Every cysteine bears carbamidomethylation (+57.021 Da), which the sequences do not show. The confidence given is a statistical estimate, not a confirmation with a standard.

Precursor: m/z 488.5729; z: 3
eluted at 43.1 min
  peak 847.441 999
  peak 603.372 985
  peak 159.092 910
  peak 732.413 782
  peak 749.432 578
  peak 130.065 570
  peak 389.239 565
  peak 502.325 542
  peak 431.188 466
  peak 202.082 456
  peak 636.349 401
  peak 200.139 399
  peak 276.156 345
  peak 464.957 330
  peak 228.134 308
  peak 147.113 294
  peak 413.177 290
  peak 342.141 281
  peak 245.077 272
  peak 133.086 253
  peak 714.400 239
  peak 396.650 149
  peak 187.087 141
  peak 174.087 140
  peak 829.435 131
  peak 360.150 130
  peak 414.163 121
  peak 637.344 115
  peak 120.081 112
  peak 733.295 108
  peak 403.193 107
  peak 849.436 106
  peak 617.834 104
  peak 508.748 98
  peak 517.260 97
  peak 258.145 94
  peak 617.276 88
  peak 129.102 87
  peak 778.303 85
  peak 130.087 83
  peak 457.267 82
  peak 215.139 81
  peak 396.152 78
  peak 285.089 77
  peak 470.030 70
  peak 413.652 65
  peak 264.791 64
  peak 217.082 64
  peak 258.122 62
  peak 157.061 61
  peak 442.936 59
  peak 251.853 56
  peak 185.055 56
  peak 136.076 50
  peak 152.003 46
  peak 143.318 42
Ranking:
1) NSSAAWDETLLEK [0.99]
Chemical formula: C63H98N16O24 | Monoisotopic mass: 1462.6940 Da | Share of listed intensity explained: 66% | From protein: Interferon alpha-14 (IFNA14, P01570) | Protein positions: 95-107 | Neutral mass: 1462.697 Da
What each peak is:
  peak 847.441 999 y7
  peak 603.372 985 y5
  peak 159.092 910 immonium W
  peak 732.413 782 y6
  peak 749.432 578 unassigned
  peak 130.065 570 unassigned
  peak 389.239 565 y3
  peak 502.325 542 y4
  peak 431.188 466 b5
  peak 202.082 456 b2
  peak 636.349 401 unassigned
  peak 200.139 399 unassigned
  peak 276.156 345 y2
  peak 464.957 330 unassigned
  peak 228.134 308 unassigned
  peak 147.113 294 y1
  peak 413.177 290 b5-H2O
  peak 342.141 281 b4-H2O
  peak 245.077 272 int DE
  peak 133.086 253 unassigned
  peak 714.400 239 y6-H2O
  peak 396.650 149 unassigned
  peak 187.087 141 unassigned
  peak 174.087 140 a2
  peak 829.435 131 y7-H2O
  peak 360.150 130 b4
  peak 414.163 121 b5-NH3
  peak 637.344 115 unassigned
  peak 120.081 112 unassigned
  peak 733.295 108 unassigned
  peak 403.193 107 a5
  peak 849.436 106 unassigned
  peak 617.834 104 unassigned
  peak 508.748 98 y8-NH3(2+)
  peak 517.260 97 y8(2+)
  peak 258.145 94 y2-H2O
  peak 617.276 88 unassigned
  peak 129.102 87 y1-H2O
  peak 778.303 85 unassigned
  peak 130.087 83 y1-NH3
  peak 457.267 82 int ETLL
  peak 215.139 81 int TL
  peak 396.152 78 unassigned
  peak 285.089 77 unassigned
  peak 470.030 70 unassigned
  peak 413.652 65 unassigned
  peak 264.791 64 unassigned
  peak 217.082 64 int DE-CO
  peak 258.122 62 int AW
  peak 157.061 61 unassigned
  peak 442.936 59 unassigned
  peak 251.853 56 unassigned
  peak 185.055 56 b2-NH3
  peak 136.076 50 unassigned
  peak 152.003 46 unassigned
  peak 143.318 42 unassigned

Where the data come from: The biological material was derived from Homo sapiens. Digestion of the proteins employed trypsin. The data were collected using HCD fragmentation.